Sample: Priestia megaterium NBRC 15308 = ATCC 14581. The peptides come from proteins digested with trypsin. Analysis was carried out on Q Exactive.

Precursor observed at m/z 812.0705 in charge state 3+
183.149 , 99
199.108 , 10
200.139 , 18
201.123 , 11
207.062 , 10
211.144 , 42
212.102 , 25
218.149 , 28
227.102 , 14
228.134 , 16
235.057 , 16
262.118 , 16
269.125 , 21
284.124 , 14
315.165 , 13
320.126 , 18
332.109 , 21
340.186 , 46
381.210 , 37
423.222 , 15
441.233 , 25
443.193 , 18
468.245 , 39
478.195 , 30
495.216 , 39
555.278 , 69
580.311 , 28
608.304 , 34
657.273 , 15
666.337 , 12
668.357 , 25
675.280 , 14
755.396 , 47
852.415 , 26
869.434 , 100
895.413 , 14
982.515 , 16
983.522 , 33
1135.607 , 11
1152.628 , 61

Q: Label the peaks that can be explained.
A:
m/z 218.149: y_2
m/z 381.210: y_3
m/z 468.245: y_4
m/z 555.278: y_5
m/z 668.357: y_6
m/z 755.396: y_7
m/z 869.434: y_8
m/z 982.515: y_9
m/z 1152.628: y_11
m/z 235.057: b_2
m/z 332.109: b_3
m/z 675.280: b_6
m/z 200.139: y_2-H2O
m/z 201.123: y_2-NH3
m/z 852.415: y_8-NH3
m/z 1135.607: y_11-NH3
m/z 657.273: b_6-H2O
m/z 207.062: a_2
m/z 183.149: internal PI-CO
m/z 199.108: internal TP
m/z 211.144: internal PI
m/z 212.102: internal PN
m/z 227.102: internal PE
m/z 228.134: internal NI
m/z 269.125: internal GPN
m/z 284.124: internal PEG
m/z 315.165: internal INS
m/z 340.186: internal PIE
m/z 441.233: internal PIET
m/z 443.193: internal CPIE
m/z 495.216: internal PEGPN
m/z 608.304: internal PEGPNI

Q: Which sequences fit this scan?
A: MCPIETPEGPNIGLINSLSSYAK (firm)

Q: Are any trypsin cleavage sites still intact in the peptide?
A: None were missed.

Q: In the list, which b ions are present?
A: b2, b3 and b6.

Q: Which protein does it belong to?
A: DNA-directed RNA polymerase subunit beta (rpoB, A0A0B6AKT8), residues 514 to 536.

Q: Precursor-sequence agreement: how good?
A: The calculated value is m/z 812.0713, and the resulting error is -0.9 ppm.